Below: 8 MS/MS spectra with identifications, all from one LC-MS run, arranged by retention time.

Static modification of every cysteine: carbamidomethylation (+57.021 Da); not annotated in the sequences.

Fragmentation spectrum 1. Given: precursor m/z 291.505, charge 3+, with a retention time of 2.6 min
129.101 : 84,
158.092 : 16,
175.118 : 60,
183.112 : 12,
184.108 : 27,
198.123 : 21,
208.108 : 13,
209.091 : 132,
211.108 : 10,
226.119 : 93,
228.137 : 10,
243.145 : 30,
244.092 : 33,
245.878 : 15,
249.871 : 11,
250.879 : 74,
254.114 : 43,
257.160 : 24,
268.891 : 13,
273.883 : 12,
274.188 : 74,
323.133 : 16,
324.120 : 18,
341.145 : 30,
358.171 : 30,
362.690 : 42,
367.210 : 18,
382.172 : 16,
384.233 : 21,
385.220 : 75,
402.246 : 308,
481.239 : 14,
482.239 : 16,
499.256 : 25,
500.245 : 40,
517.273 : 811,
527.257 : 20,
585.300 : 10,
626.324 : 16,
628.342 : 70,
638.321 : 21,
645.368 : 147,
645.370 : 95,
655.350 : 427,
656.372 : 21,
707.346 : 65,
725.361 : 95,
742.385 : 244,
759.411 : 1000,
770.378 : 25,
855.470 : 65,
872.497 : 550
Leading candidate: INKDQVR (prob. 99%)
Modifications: none
Chemical formula: C36H65N13O12
Calculated monoisotopic mass: 871.4876 Da
Precursor neutral mass: 871.493 Da
Fragment matches: {"y1-NH3": 158.092, "y1": 175.118, "b2-NH3": 211.108, "b2": 228.137, "internal NK": 243.145, "internal DQ": 244.092, "y2-NH3": 257.160, "y2": 274.188, "internal NKD": 358.171, "y3-H2O": 384.233, "y3-NH3": 385.220, "y3": 402.246, "y4-NH3": 500.245, "y4": 517.273, "y5-NH3": 628.342, "y5": 645.368, "y6-NH3": 742.385, "y6": 759.411, "parent": 872.497}

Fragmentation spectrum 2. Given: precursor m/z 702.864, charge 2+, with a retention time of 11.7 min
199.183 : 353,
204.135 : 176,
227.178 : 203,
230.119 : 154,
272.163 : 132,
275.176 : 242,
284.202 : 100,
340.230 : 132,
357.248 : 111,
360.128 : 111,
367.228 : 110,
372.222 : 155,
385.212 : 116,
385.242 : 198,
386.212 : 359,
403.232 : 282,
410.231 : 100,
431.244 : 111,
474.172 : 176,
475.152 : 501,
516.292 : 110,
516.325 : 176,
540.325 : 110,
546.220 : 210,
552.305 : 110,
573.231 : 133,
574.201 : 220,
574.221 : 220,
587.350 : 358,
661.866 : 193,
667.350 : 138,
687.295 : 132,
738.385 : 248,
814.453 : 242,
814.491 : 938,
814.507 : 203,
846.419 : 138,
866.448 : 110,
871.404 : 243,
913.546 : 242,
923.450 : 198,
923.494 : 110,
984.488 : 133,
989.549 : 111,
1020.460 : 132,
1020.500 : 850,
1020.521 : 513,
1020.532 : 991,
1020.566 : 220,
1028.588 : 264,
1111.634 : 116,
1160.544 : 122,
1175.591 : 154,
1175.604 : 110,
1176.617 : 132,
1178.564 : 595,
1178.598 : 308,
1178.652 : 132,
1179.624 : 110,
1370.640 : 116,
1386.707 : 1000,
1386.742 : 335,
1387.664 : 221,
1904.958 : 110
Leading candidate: QTM(ox)DVLNAIQAGK (prob. 99%)
Modifications: oxidation on M3
Chemical formula: C58H101N17O21S
Calculated monoisotopic mass: 1403.7079 Da
From protein: Hrp pili protein HrpA (hrpA, A0AAW4E0V3)
Precursor neutral mass: 1403.713 Da
Fragment matches: {"y2": 204.135, "b2": 230.119, "y3": 275.176, "b3-NH3": 360.128, "y4-NH3": 386.212, "y4": 403.232, "b4-H2O": 474.172, "b4-NH3": 475.152, "y5": 516.325, "b5-H2O": 573.231, "b5-NH3": 574.221, "y6": 587.350, "b6-NH3": 687.295, "y8": 814.491, "b8-H2O": 871.404, "y9": 913.546, "b9-H2O": 984.488, "y10": 1028.588, "y11": 1175.604, "y11 13C": 1176.617}

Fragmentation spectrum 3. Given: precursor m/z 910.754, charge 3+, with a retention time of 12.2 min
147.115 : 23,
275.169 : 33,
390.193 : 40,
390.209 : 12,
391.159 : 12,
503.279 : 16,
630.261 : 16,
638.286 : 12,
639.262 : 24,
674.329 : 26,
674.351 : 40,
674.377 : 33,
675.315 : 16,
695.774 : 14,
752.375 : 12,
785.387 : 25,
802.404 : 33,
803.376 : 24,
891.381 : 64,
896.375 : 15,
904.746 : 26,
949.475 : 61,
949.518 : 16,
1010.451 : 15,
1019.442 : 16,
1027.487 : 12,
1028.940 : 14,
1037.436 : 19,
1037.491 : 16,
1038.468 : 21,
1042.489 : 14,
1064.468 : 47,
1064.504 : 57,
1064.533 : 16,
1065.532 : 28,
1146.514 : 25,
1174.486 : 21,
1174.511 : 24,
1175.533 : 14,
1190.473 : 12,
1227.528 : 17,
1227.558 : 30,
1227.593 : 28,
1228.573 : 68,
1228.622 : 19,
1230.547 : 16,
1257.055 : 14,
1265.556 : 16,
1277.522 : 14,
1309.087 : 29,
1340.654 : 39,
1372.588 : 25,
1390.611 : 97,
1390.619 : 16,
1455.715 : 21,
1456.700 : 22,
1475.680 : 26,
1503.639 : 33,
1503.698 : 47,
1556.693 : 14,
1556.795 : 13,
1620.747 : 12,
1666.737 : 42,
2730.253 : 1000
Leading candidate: ISGEEDRYSHTDLYDFQGNIDGAK (prob. 99%)
Modifications: none
Chemical formula: C117H172N32O44
Calculated monoisotopic mass: 2729.2205 Da
From protein: Iron uptake system component EfeM (efeM, Q4ZR20)
Precursor neutral mass: 2729.240 Da
Fragment matches: {"y1": 147.115, "y3": 275.169, "y4": 390.193, "internal DFQ": 391.159, "y5": 503.279, "b11++": 638.286, "y7": 674.351, "y8-NH3": 785.387, "y8": 802.404, "b15++": 891.381, "parent-H2O+++": 904.746, "y9": 949.475, "b9-H2O": 1019.442, "b17++": 1028.940, "b9": 1037.436, "y10": 1064.504, "a10": 1146.514, "b10": 1174.511, "y11": 1227.558, "b22++": 1257.055, "y22++": 1265.556, "y23++": 1309.087, "y12": 1340.654, "b12-H2O": 1372.588, "b12": 1390.611, "a13": 1475.680, "b13": 1503.698, "y14": 1556.693, "b14": 1666.737}

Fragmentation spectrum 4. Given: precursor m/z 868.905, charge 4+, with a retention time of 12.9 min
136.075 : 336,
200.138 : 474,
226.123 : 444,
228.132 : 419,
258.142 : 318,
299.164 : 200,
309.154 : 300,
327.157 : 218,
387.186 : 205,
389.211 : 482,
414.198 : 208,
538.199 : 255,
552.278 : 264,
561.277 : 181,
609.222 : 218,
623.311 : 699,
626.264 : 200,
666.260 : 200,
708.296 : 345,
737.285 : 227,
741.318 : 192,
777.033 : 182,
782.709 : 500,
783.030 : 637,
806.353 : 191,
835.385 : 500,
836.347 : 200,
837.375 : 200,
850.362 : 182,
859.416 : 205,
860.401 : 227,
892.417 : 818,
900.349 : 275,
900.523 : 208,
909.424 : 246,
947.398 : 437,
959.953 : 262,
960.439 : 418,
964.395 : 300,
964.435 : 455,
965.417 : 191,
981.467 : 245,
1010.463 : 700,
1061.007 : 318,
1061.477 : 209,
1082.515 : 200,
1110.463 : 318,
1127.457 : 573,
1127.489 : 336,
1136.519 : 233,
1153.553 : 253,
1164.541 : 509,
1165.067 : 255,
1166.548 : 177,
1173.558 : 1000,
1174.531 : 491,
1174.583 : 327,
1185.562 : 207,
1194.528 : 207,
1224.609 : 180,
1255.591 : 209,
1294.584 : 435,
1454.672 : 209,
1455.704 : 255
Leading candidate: NLADFM(ox)QQYPQTTTTVEGHTDSVGPDAYNQK (prob. 99%)
Modifications: oxidation on M6
Chemical formula: C148H222N40O55S
Calculated monoisotopic mass: 3471.5525 Da
Precursor neutral mass: 3471.591 Da
Fragment matches: {"imm(Y)": 136.075, "a2": 200.138, "b2": 228.132, "y2-NH3": 258.142, "internal TVEG": 387.186, "y3": 389.211, "b4": 414.198, "internal DFM(ox)Q": 538.199, "y4": 552.278, "b5": 561.277, "y5": 623.311, "b6": 708.296, "y22+++": 782.709, "y7": 835.385, "b7": 836.347, "y8": 892.417, "y17++": 909.424, "b8-NH3": 947.398, "y18++": 959.953, "b8": 964.435, "y19++": 1010.463, "y20++": 1061.007, "y10-NH3": 1061.477, "b9-NH3": 1110.463, "b9": 1127.489, "y22-H2O++": 1164.541, "y22++": 1173.558, "y12": 1294.584}

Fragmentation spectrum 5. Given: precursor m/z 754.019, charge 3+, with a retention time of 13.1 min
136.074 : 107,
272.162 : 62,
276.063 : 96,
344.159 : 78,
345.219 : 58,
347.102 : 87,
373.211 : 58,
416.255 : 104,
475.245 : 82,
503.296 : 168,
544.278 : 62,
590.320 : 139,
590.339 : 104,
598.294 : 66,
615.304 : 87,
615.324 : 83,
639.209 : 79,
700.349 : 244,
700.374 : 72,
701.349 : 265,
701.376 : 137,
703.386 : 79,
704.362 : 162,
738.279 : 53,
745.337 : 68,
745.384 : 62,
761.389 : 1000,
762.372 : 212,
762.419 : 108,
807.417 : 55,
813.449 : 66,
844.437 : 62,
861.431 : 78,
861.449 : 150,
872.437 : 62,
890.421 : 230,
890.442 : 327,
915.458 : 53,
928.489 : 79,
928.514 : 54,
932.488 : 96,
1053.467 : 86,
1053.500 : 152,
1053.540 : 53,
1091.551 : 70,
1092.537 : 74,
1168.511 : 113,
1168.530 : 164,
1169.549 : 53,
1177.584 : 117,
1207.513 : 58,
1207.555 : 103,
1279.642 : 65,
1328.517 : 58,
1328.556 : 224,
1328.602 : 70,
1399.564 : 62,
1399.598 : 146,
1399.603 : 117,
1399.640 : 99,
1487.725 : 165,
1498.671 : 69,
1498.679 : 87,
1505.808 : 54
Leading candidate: SAITGNAFVACDYEGNSSAGIR (prob. 99%)
Modifications: only the fixed ones
Chemical formula: C94H146N28O35S
Calculated monoisotopic mass: 2259.0226 Da
From protein: DUF3757 domain-containing protein (YA0595_18875, A0AAW4E3I9)
Precursor neutral mass: 2259.035 Da
Fragment matches: {"imm(Y)": 136.074, "b3": 272.162, "internal CD": 276.063, "internal TGNA": 344.159, "y3": 345.219, "internal ACD": 347.102, "b4": 373.211, "y4": 416.255, "y5": 503.296, "b6": 544.278, "y6": 590.320, "b7-NH3": 598.294, "b7": 615.304, "y7": 704.362, "b8-NH3": 745.337, "y8": 761.389, "b8": 762.372, "b9": 861.449, "y9-H2O": 872.437, "y9": 890.442, "b10-NH3": 915.458, "b10": 932.488, "y10": 1053.500, "y11": 1168.530, "b12": 1207.555, "y12": 1328.556, "y13": 1399.598, "y14": 1498.671}

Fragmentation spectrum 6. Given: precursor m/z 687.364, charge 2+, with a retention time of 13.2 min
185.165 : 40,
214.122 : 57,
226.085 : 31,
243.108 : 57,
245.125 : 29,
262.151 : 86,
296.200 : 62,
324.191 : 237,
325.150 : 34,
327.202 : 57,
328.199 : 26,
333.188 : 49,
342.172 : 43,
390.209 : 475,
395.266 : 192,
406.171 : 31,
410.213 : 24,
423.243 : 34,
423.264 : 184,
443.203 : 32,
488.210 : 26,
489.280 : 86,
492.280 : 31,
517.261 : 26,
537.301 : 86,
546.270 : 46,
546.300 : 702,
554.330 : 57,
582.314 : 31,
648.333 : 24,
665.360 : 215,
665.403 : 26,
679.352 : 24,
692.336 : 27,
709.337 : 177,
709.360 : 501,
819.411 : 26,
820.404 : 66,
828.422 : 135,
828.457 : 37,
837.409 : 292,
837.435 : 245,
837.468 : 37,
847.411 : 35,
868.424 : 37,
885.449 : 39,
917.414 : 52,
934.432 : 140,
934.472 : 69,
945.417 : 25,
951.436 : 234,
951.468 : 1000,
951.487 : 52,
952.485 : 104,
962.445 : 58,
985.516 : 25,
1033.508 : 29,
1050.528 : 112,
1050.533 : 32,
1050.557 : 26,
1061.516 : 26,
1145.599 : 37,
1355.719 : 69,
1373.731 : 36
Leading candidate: (pyro)-QVLVNQYGVGASR (prob. 99%)
Modifications: cyclisation to pyroglutamate on the N-terminus
Chemical formula: C60H96N18O19
Calculated monoisotopic mass: 1372.7099 Da
Precursor neutral mass: 1372.713 Da
Fragment matches: {"internal NQ": 243.108, "y2-NH3": 245.125, "y2": 262.151, "a3": 296.200, "b3": 324.191, "internal LVN": 327.202, "y3": 333.188, "y4": 390.209, "a4": 395.266, "internal NQY": 406.171, "y8-H2O++": 410.213, "b4": 423.264, "y5": 489.280, "y10-NH3++": 517.261, "b5": 537.301, "y6": 546.300, "y11++": 582.314, "b6-NH3": 648.333, "b6": 665.360, "y7-NH3": 692.336, "y7": 709.360, "y8-H2O": 819.411, "y8-NH3": 820.404, "b7": 828.422, "y8": 837.409, "b8-NH3": 868.424, "b8": 885.449, "y9-NH3": 934.432, "y9": 951.468, "y10-NH3": 1033.508, "y10": 1050.533, "y11-H2O": 1145.599}

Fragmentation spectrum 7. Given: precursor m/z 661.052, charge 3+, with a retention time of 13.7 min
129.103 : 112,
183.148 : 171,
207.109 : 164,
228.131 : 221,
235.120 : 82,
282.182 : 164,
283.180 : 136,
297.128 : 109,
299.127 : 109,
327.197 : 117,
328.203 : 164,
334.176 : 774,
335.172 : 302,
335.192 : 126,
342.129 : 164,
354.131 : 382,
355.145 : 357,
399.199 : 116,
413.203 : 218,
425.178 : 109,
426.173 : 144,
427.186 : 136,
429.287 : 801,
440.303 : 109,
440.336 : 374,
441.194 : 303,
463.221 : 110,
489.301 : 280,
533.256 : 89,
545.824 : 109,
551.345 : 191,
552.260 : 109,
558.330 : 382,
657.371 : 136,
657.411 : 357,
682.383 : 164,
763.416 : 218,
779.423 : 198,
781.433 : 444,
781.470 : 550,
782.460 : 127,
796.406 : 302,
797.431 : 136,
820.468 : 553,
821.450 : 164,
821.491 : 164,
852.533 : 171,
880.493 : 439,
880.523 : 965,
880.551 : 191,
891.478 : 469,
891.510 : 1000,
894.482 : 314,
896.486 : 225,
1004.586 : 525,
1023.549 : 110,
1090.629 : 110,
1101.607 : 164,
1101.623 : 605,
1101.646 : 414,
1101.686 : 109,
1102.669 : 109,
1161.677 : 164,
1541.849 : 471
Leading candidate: KLVVPEDVPIAYVEPGKK (prob. 90%)
Modifications: none
Chemical formula: C93H153N21O26
Calculated monoisotopic mass: 1980.1296 Da
From protein: Rhs family protein (YA0595_22080, A0AAW4E4Y5)
Precursor neutral mass: 1980.134 Da
Fragment matches: {"y1-H2O": 129.103, "internal PIA": 282.182, "internal PGK": 283.180, "y4": 429.287, "b4": 440.336, "internal AYVE": 463.221, "b9++": 489.301, "b10++": 545.824, "y5": 558.330, "y6": 657.411, "b7": 781.433, "y7": 820.468, "b8": 880.523, "y8": 891.478, "y9": 1004.586, "y10": 1101.623, "b11": 1161.677, "y14": 1541.849}

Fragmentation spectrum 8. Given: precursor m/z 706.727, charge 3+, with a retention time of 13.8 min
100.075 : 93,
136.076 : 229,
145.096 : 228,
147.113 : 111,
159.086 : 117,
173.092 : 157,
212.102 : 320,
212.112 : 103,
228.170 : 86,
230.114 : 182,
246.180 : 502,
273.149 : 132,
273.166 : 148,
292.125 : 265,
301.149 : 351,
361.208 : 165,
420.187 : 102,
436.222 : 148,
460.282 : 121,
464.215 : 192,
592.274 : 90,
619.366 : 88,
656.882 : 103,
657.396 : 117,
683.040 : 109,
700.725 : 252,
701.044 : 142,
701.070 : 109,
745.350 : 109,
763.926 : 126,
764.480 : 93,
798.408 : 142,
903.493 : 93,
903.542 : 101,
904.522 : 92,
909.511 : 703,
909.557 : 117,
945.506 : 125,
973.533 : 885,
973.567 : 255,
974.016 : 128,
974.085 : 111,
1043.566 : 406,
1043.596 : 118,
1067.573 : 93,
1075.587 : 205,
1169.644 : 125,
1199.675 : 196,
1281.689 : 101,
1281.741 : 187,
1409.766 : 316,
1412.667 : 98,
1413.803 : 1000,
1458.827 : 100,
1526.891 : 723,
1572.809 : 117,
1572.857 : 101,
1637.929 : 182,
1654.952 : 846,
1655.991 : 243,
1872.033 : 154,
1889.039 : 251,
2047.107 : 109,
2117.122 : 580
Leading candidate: ATGAYQLTLRPGTNTLVDVK (prob. 99%)
Modifications: none
Chemical formula: C93H156N26O30
Calculated monoisotopic mass: 2117.1481 Da
Precursor neutral mass: 2117.159 Da
Fragment matches: {"imm(Y)": 136.076, "a2": 145.096, "y1": 147.113, "b2": 173.092, "b3-H2O": 212.102, "y2-H2O": 228.170, "b3": 230.114, "y2": 246.180, "b4": 301.149, "y3": 361.208, "internal GAYQ": 420.187, "a5": 436.222, "y4": 460.282, "b5": 464.215, "b6": 592.274, "y12++": 656.882, "y19+++": 683.040, "parent-H2O+++": 700.725, "parent-NH3+++": 701.044, "y16++": 909.511, "y18++": 973.533, "y10": 1043.566, "b10": 1075.587, "y11": 1199.675, "y13": 1413.803, "y14": 1526.891, "y15-NH3": 1637.929, "y15": 1654.952, "y17-NH3": 1872.033, "y17": 1889.039, "y19": 2047.107}

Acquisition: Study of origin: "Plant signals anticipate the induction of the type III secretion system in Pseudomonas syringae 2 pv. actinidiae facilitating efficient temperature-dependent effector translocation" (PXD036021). This sample is of Pseudomonas syringae origin. Culture supernatants concentrated (3 kDa), acetone precipitated, solubilized in urea/thiourea/CHAPS, trypsin digested; micro-LC C18, TripleTOF 5600+, DDA and DIA (SWATH) label-free. The peptides result from digestion with trypsin. Spectra from TripleTOF 5600.